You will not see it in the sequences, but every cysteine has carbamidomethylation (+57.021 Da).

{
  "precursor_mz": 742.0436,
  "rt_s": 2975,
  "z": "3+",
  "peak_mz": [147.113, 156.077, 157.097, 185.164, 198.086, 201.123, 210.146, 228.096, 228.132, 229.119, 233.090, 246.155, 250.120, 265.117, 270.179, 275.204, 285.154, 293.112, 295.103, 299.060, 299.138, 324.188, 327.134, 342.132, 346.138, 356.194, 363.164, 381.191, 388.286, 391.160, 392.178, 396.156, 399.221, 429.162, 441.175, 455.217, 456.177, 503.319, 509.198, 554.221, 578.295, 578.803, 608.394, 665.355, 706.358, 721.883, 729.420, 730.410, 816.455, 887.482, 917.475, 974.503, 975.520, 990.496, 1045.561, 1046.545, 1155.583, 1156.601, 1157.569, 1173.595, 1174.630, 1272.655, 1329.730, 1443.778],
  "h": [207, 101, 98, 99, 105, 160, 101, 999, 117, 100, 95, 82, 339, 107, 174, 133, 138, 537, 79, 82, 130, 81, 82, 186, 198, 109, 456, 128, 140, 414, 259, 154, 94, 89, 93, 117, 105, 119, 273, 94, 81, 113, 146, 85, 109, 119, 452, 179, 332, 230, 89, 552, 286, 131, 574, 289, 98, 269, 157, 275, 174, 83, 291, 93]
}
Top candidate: (ac)-ANYYEVLGVQASASPEDIKK, 0.99
Molecular formula: C99H154N24O34 | Monoisotopic mass: 2223.1059 Da | Mass error: +1.4 ppm | Backbone bonds with an ion: 16 of 19 | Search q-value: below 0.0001 | Measured neutral mass: 2223.109 Da
Peak labels:
* 147.113 = y1
* 157.097 = internal GV
* 228.096 = b2
* 228.132 = internal VQ
* 265.117 = internal YE-CO
* 270.179 = internal VLG
* 275.204 = y2
* 285.154 = internal GVQ
* 293.112 = internal YE
* 299.138 = internal YY-CO
* 327.134 = internal YY
* 363.164 = a3
* 388.286 = y3
* 391.160 = b3
* 392.178 = internal YEV
* 399.221 = internal EVLG
* 429.162 = internal SPED
* 441.175 = internal NYY
* 456.177 = internal YYE
* 503.319 = y4
* 554.221 = b4
* 578.295 = y11-H2O++
* 578.803 = y11-NH3++
* 665.355 = y13++
* 721.883 = y14++
* 729.420 = y6
* 816.455 = y7
* 887.482 = y8
* 917.475 = y17++
* 974.503 = y9
* 990.496 = y18-NH3++
* 1045.561 = y10
* 1155.583 = y11-H2O
* 1156.601 = y11-NH3
* 1173.595 = y11
* 1272.655 = y12

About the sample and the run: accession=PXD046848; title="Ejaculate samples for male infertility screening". Species of origin: Homo sapiens. Experimental condition: material: spermatozoa; clinical group: healthy normozoospermic fertile. The proteins underwent trypsin digestion. The instrument used was Q Exactive HF.